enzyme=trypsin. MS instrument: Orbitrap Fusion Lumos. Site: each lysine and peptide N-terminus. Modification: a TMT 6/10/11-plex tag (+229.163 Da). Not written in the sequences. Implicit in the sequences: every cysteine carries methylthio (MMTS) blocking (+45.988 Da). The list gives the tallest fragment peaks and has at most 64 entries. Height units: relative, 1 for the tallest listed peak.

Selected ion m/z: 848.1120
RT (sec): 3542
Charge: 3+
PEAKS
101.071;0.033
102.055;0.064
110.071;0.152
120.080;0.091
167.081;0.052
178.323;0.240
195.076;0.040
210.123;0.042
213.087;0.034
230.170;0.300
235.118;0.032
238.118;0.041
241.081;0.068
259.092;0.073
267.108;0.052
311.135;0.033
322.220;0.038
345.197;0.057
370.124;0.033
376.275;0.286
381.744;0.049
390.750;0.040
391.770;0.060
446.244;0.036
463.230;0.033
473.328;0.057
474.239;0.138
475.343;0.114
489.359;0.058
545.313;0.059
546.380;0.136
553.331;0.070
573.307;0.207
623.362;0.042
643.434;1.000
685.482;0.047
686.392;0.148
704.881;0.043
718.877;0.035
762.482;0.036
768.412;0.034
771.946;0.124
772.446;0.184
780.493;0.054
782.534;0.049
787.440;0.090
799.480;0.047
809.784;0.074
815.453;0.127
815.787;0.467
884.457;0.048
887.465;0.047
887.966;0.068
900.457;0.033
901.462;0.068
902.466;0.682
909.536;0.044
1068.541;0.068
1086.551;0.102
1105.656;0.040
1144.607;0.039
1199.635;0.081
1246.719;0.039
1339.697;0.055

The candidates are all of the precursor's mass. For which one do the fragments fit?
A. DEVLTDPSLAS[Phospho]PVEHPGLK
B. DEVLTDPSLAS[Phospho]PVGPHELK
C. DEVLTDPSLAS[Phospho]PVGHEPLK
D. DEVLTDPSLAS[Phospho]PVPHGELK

Best fit: A

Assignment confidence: confident, 99%
Peak annotations:
mz,ion
102.055,Imm-E
110.071,Imm-H
213.087,internal-DP
230.170,cleaved tag
235.118,internal-HP
267.108,internal-EH
322.220,y4²⁺
345.197,b1
376.275,y1
390.750,y5²⁺
446.244,a2
463.230,internal-PVEH
474.239,b2
489.359,y2
545.313,a3
546.380,y3
553.331,y8²⁺
573.307,b3
623.362,y10-H3PO4²⁺
643.434,y4
686.392,b4
771.946,y13-H3PO4²⁺
772.446,y13-H3PO4²⁺ iso1
780.493,y5
787.440,b5
815.453,precursor-H3PO4³⁺
884.457,b6-H2O
901.462,b15-H3PO4²⁺
902.466,b6
909.536,y6
1068.541,b8-H2O
1086.551,b8
1105.656,y8
1199.635,b9
1339.697,b11-H3PO4